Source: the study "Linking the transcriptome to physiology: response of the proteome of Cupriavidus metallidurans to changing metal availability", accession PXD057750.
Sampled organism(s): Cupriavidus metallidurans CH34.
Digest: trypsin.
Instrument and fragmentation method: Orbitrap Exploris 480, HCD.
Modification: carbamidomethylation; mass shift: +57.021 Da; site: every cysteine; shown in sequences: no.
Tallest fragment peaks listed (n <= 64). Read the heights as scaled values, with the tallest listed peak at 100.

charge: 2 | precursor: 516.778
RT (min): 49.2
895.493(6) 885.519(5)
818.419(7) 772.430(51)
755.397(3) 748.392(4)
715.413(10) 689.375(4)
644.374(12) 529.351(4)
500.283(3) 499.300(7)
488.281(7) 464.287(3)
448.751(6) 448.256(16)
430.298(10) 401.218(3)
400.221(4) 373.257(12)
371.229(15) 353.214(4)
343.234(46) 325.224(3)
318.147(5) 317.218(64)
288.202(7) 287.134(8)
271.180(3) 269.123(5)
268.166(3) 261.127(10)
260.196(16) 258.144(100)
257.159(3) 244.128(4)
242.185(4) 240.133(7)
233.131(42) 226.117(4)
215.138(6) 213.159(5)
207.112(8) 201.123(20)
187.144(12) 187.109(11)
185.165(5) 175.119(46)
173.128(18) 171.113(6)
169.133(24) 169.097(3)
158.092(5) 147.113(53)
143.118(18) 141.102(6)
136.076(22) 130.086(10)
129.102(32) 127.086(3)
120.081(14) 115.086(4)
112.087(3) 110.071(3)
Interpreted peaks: 175.119 [y1 +R]; 373.257 [y3 +VV]; 488.281 [y4 +D]; 644.374 [y6 +GV]; 715.413 [y7 +A]; 772.430 [y8 +G]; 885.519 [y9 +I]; 261.127 [b2 +M[Oxidation]I]; 318.147 [b3 +G]; 158.092 [y1-17]; 257.159 [y2-17]; 755.397 [y8-17]; 233.131 [a2]; 112.087 [immonium R-17]
Rank 1: M[Oxidation]IGAGVDVVR 0.99
Modified residues: oxidation on M1
Formula: C43H77N13O14S
Calculated mass: 1031.5434 Da
Intensity explained: 25%
Bond coverage: 7 of 9
Protein's organism: Cupriavidus metallidurans
Precursor neutral mass: 1031.541 Da
Order not fixed by the main ion series: G5-V6